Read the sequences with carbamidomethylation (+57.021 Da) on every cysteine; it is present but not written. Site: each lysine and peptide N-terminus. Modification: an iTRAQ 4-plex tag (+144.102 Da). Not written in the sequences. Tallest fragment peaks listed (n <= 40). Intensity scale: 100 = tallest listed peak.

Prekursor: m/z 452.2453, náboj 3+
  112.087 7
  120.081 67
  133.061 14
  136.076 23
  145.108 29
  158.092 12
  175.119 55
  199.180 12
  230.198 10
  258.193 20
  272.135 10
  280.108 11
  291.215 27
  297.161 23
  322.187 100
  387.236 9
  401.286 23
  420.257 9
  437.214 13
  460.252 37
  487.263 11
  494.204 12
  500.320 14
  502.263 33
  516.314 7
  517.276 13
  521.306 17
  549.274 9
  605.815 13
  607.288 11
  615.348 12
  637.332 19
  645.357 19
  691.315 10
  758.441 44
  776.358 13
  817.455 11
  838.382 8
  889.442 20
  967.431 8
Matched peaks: [(175.119, "y1 +R"), (322.187, "y2 +F"), (437.214, "y3 +D"), (297.161, "y4++ +R"), (549.274, "y8++"), (258.193, "b1 +I"), (500.320, "b3 +LE"), (517.276, "b7++"), (158.092, "y1-NH3"), (691.315, "y5-NH3"), (838.382, "y6-NH3"), (967.431, "y7-NH3"), (230.198, "a1"), (272.135, "internal-DR"), (112.087, "imm R-NH3"), (120.081, "imm F"), (145.108, "cleaved tag")]
Candidate peptides: {"ILEFDRDFR": "99%"}
Mods: only the fixed ones
Molecular formula: C59[13C]3H95N16[15N]O17
Calculated mass: 1353.7163 Da
Share of listed intensity explained: 50%
Cleavages seen: 6 of 8
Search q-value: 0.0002
Protein match: Unconventional myosin-Id (Myo1d, Q5SYD0)
Location: 496-504
Observed mass: 1353.714 Da

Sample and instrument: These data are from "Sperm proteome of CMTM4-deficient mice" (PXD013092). This sample is of Mus musculus origin. Sample conditions: material: sperm; itraq mix: Cmtm4 knockout and wild type. Proteolysis was carried out with trypsin. The spectra were recorded on Q Exactive.